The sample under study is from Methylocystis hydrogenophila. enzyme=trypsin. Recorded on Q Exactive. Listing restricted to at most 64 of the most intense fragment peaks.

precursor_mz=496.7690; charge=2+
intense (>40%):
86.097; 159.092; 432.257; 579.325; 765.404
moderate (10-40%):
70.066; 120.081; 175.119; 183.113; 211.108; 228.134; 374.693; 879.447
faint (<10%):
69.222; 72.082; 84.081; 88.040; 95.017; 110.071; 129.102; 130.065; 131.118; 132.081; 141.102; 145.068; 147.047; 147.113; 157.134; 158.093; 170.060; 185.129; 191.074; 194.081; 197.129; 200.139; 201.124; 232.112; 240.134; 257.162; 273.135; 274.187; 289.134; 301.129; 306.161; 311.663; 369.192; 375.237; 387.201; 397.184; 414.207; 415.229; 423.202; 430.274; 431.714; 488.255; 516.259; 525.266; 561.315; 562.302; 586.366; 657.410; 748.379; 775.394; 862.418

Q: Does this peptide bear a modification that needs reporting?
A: The answer is no.

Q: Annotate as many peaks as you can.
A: 175.119: y1 | 274.187: y2 | 375.237: y3 | 432.257: y4 | 579.325: y5 | 765.404: y6 | 879.447: y7 | 228.134: b2 | 158.093: y1-NH3 | 257.162: y2-NH3 | 415.229: y4-NH3 | 561.315: y5-H2O | 562.302: y5-NH3 | 748.379: y6-NH3 | 374.693: y6-NH3(2+) | 862.418: y7-NH3 | 431.714: y7-NH3(2+) | 211.108: b2-NH3 | 397.184: b3-NH3 | 200.139: a2 | 488.255: prec-NH3(2+) | 183.113: TV-H2O internal | 201.124: TV internal | 273.135: NW-CO internal | 301.129: NW internal | 72.082: imm(V) | 86.097: imm(L/I) | 120.081: imm(F) | 159.092: imm(W)

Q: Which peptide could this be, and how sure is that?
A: LNWFGTVR
Probability correct: 99%